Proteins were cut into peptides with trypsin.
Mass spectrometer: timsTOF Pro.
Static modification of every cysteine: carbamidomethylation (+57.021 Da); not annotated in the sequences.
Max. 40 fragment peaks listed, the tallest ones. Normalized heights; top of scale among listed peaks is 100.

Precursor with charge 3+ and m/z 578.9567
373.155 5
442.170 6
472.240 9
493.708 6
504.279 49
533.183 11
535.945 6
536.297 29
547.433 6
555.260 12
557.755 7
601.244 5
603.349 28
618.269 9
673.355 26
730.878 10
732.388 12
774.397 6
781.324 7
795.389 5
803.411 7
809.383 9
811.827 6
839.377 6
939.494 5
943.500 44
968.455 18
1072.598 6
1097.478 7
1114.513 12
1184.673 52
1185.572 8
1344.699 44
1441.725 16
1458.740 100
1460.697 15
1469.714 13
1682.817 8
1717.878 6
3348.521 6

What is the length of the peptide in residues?
Number of residues: 14.

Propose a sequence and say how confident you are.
{"EFNCIKPNEVSELR": 0.99}

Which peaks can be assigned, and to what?
1458.740 → y12
1184.673 → y10
504.279 → y4
943.500 → y8
1344.699 → y11
536.297 → y9(2+)
603.349 → y5
1441.725 → y12-NH3
732.388 → y6
1114.513 → b9-H2O
533.183 → b4-H2O
472.240 → y8(2+)
557.755 → b9-H2O(2+)
803.411 → y13(2+)
535.945 → y13(3+)
373.155 → b3-H2O